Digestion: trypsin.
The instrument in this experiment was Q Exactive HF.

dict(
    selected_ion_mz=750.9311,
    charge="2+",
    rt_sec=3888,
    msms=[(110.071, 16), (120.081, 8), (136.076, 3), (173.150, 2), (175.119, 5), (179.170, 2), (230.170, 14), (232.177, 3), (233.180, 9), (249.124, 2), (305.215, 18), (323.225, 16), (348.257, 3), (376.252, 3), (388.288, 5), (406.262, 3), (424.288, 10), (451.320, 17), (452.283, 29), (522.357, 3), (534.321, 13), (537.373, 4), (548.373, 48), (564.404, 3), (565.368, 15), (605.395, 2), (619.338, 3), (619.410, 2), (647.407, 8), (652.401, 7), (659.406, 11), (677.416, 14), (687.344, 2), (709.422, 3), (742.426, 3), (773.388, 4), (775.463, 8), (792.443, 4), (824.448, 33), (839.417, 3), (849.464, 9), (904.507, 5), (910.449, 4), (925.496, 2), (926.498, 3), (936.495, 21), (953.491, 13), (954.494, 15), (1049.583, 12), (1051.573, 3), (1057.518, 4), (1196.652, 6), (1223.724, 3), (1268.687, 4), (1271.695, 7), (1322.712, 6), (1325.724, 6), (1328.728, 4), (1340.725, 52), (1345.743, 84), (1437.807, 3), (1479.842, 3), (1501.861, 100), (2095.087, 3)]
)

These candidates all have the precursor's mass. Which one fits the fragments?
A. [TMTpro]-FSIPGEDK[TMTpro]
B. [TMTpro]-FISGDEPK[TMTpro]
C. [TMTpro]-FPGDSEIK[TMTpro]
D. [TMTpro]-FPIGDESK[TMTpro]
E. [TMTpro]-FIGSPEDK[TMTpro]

B.

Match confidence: confident, 99%
Peak annotations: 120.081 [Imm-F]; 305.215 [intact tag]; 424.288 [a1]; 451.320 [y1]; 452.283 [b1]; 537.373 [a2]; 548.373 [y2]; 565.368 [b2]; 652.401 [b3]; 659.406 [y3-H2O]; 677.416 [y3]; 709.422 [b4]; 742.426 [parent-NH3 2+]; 792.443 [y4]; 824.448 [b5]; 849.464 [y5]; 925.496 [a6]; 936.495 [y6]; 953.491 [b6]; 954.494 [b6 13C]; 1049.583 [y7]